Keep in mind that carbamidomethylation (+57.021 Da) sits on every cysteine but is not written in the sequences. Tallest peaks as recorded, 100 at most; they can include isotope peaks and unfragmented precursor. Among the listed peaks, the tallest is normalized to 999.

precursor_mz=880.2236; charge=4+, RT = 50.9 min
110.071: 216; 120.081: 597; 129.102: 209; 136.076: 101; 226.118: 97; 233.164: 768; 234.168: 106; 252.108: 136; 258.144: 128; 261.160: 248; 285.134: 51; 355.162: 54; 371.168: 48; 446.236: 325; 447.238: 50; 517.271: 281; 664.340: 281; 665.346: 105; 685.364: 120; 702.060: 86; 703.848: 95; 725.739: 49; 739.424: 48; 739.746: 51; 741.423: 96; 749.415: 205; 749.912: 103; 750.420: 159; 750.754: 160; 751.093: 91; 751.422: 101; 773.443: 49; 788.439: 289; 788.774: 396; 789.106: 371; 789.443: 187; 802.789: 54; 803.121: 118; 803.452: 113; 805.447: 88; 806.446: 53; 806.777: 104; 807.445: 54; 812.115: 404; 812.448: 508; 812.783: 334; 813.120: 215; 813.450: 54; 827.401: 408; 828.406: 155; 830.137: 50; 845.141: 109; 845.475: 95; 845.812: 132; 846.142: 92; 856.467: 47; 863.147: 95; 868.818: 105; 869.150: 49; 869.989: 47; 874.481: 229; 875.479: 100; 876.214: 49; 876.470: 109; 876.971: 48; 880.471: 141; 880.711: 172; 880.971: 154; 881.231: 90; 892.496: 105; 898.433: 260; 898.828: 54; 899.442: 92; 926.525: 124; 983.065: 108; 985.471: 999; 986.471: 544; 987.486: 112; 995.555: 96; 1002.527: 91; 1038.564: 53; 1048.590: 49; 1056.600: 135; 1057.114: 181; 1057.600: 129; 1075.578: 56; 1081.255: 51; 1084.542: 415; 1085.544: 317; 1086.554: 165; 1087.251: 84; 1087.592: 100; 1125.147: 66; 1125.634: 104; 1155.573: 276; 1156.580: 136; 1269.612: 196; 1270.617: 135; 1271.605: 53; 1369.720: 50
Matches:
1. FLEENKIKVMHKQLLLFHNAVSAYFAGNQK: 99%
Molecular formula: C163H253N43O42S; Theoretical neutral mass: 3516.8704 Da; Mass error: -1.5 ppm; Intensity explained: 75%; Cleavages seen: 16 of 29; Measured neutral mass: 3516.865 Da
Peak annotations: y9 at 985.471, a2 at 233.164, imm. F at 120.081, y9 M+1 at 986.471, b20^3 M+1 at 812.448, y10 at 1084.542, y7 at 827.401, b20^3 at 812.115, b19^3 M+1 at 788.774, b19^3 M+2 at 789.106, b20^3 M+2 at 812.783, y4 at 446.236, y10 M+1 at 1085.544, b19^3 at 788.439, y6 at 664.340, y5 at 517.271, y11 at 1155.573, y8 at 898.433, b2 at 261.160, imm. H at 110.071, b20^3 M+3 at 813.120, y1-H2O at 129.102, b12^2 at 749.415, y12 at 1269.612, b19^3 M+3 at 789.443, y10 M+2 at 1086.554, b12^2 M+2 at 750.420, y7 M+1 at 828.406, int(HN) at 252.108, y11 M+1 at 1156.580, y12 M+1 at 1270.617, b17^2 at 1056.600, b21^3 M+2 at 845.812, y2-NH3 at 258.144, b15^2 at 926.525, b11^2 at 685.364, b21^3 at 845.141, b16^2 at 983.065, a2 M+1 at 234.168, y6 M+1 at 665.346, b12^2 M+1 at 749.912, imm. Y at 136.076, b21^3 M+1 at 845.475, y13^2 at 703.848, y8 M+1 at 899.442, b21^3 M+3 at 846.142, y18-NH3^2 at 1002.527, b18^2 at 1125.147, int(FH) at 285.134, y4 M+1 at 447.238, b11 at 1369.720, int(AGNQ) at 371.168, b7-H2O at 856.467, b14^2 at 869.989

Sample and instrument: Taxon: Homo sapiens. Proteins were digested with trypsin. Precursors were fragmented using HCD.